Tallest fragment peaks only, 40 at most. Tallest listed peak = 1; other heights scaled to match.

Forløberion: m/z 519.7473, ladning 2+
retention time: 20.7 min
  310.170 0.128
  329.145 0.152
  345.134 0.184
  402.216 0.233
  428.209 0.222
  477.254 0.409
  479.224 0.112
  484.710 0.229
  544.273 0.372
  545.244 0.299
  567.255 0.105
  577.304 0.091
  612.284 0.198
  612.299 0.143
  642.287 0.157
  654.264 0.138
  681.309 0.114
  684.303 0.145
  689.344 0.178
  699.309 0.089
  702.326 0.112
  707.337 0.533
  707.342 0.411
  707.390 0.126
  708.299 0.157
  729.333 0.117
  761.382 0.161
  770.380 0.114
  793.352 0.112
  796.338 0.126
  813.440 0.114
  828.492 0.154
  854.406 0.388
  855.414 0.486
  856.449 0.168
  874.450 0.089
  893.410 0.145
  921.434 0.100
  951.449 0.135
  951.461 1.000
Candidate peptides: {"SPFYAYYK": 0.99}
Modified residues: none
Molecular formula: C53H67N9O13
Calculated mass: 1037.4858 Da
Matched peaks: 951.461 [y7] | 707.342 [y5] | 854.406 [y6] | 544.273 [y4] | 642.287 [internal PFYAY] | 310.170 [y2] | 729.333 [b6]

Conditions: Taxon: Nicotiana benthamiana. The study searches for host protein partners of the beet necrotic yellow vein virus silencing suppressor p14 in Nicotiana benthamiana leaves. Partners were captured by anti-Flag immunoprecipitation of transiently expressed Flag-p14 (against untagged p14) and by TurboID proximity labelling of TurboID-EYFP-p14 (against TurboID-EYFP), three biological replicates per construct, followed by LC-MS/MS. Sample details: material: leaf; treatment: TurboID-EYFP-p14 (bait); extract: streptavidin enrichment of biotinylated proteins; dose: 200 µM biotin; time: 40 h post-infiltration plus 6 h biotin; method: timsTOF Pro 2, DDA. Protein cleavage by trypsin.